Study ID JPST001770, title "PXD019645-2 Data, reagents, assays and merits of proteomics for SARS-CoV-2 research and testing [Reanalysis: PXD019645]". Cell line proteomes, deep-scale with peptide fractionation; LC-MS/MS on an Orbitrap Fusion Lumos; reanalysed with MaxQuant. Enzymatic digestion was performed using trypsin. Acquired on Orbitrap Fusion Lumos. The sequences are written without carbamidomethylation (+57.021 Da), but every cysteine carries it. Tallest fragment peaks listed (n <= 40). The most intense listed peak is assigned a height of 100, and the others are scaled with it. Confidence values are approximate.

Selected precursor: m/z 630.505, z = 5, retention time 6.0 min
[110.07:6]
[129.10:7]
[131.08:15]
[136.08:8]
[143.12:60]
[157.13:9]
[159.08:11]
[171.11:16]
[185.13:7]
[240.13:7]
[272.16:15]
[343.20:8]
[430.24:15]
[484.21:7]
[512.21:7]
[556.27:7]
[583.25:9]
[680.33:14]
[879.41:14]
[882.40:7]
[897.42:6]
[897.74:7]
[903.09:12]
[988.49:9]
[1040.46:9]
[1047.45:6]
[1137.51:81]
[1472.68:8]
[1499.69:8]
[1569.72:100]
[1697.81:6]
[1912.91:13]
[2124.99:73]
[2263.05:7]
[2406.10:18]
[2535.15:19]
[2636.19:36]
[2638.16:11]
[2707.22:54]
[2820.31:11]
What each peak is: [(430.24, "y4"), (680.33, "y6 +SY"), (882.40, "y8 +SD"), (1040.46, "y10 +GT"), (1137.51, "y11 +P"), (1472.68, "y14 +PTH"), (1569.72, "y15 +P"), (1697.81, "y16 +K"), (1912.91, "y18 +SQ"), (2124.99, "y20 +PD"), (2406.10, "y23 +SGH"), (2535.15, "y24 +E"), (2636.19, "y25 +T"), (879.41, "y25³⁺"), (2707.22, "y26 +A"), (903.09, "y26³⁺"), (2820.31, "y27 +L"), (171.11, "b2 +AV"), (240.13, "b3-H2O"), (143.12, "a2"), (131.08, "internal-SA-CO"), (157.13, "internal-AL-CO"), (159.08, "internal-SA"), (185.13, "internal-AL"), (272.16, "internal-SAL"), (556.27, "internal-PDSQK"), (110.07, "imm H"), (136.08, "imm Y")]
Peptide: AVSALATESGHPDSQKPPTHPGTSDSYSAPR, probability 99%
Calculated mass: 3147.4857 Da
Backbone bonds with an ion: 16 of 30
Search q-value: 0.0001
Order not fixed by the main ion series: A1-V2, S3-A4, S9-H11, P12-D13, S14-Q15, P18-H20, G22-T23, S24-D25, S26-Y27, S28-R31